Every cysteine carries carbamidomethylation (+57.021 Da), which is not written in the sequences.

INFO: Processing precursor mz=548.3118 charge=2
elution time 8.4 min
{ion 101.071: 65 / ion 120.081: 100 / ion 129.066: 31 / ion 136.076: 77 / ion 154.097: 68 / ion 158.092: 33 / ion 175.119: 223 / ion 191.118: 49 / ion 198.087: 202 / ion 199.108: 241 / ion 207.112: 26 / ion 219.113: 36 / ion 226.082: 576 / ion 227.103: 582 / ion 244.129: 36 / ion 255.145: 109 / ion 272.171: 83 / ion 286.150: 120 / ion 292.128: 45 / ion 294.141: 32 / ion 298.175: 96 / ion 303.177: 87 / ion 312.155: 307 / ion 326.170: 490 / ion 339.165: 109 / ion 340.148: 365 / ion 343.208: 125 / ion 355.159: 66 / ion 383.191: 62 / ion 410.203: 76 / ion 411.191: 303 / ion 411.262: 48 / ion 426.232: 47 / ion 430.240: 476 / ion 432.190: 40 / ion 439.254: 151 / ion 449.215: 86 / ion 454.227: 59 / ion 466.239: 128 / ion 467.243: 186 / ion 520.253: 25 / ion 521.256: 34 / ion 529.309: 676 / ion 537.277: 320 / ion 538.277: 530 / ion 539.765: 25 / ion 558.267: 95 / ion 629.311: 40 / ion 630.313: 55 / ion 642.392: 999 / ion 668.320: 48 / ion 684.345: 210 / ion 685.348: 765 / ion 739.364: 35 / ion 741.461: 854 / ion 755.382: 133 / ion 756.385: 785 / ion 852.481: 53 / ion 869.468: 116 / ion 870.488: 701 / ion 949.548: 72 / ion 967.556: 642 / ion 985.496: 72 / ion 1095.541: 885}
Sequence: QPEVQAAPKK
ID confidence: 0.90
Formula: C48H82N14O15; Calculated mass: 1094.6084 Da; Precursor error: +0.6 ppm; Bonds covered: 3 of 9; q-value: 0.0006; Neutral mass: 1094.609 Da; Stretches of unproven order: P2-E3, Q5-K10
Identified fragments:
mz,ion
101.071,a1
326.170,internal-PEV
355.159,b3
426.232,a4
454.227,b4
642.392,y6
741.461,y7
852.481,y8-H2O
949.548,y9-H2O
967.556,y9

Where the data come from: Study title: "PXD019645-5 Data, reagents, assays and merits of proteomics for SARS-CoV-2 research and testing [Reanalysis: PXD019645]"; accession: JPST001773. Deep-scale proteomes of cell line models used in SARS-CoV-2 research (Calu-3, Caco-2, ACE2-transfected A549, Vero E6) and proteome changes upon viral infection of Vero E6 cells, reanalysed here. Proteins were subjected to digestion with trypsin. Instrument of acquisition: Orbitrap Fusion Lumos.